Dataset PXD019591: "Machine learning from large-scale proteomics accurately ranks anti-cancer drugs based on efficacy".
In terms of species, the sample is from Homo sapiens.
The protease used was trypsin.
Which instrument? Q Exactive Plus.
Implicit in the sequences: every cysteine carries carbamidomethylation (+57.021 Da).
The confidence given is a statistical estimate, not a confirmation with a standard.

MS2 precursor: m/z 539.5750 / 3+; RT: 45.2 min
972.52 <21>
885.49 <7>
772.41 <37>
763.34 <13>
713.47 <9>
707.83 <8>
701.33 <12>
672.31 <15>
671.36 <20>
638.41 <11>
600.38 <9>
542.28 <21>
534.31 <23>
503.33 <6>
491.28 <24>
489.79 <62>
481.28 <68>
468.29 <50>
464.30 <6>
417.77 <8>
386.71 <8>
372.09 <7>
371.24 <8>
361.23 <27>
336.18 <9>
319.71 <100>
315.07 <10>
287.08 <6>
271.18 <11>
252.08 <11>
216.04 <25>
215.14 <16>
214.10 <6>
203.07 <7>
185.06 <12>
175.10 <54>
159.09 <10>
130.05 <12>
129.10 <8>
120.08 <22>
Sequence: DSAY[Phospho]QSITHYRPV (95%)
Theoretical neutral mass: 1615.7032 Da | Intensity explained: 30% | Bond coverage: 9 of 12 | Source protein: Emerin (EMD, P50402) | Location: 158-170 | Taxon: Homo sapiens | Observed mass: 1615.703 Da | Termini: one end was not made by the enzyme | Stretches of unproven order: D1-S2, Y4-Q5, P12-V13
Fragment matches:
972.52 <21> [y8]
885.49 <7> [y7]
772.41 <37> [y6]
763.34 <13> [unassigned]
713.47 <9> [unassigned]
707.83 <8> [y11++]
701.33 <12> [unassigned]
672.31 <15> [y10++]
671.36 <20> [y5]
638.41 <11> [unassigned]
600.38 <9> [unassigned]
542.28 <21> [y9-NH3++]
534.31 <23> [y4]
503.33 <6> [unassigned]
491.28 <24> [unassigned]
489.79 <62> [unassigned]
481.28 <68> [unassigned]
468.29 <50> [unassigned]
464.30 <6> [unassigned]
417.77 <8> [unassigned]
386.71 <8> [y6++]
372.09 <7> [unassigned]
371.24 <8> [y3]
361.23 <27> [unassigned]
336.18 <9> [y5++]
319.71 <100> [unassigned]
315.07 <10> [unassigned]
287.08 <6> [unassigned]
271.18 <11> [unassigned]
252.08 <11> [unassigned]
216.04 <25> [Imm-Y(ph)]
215.14 <16> [y2]
214.10 <6> [unassigned]
203.07 <7> [b2]
185.06 <12> [b2-H2O]
175.10 <54> [unassigned]
159.09 <10> [unassigned]
130.05 <12> [unassigned]
129.10 <8> [unassigned]
120.08 <22> [unassigned]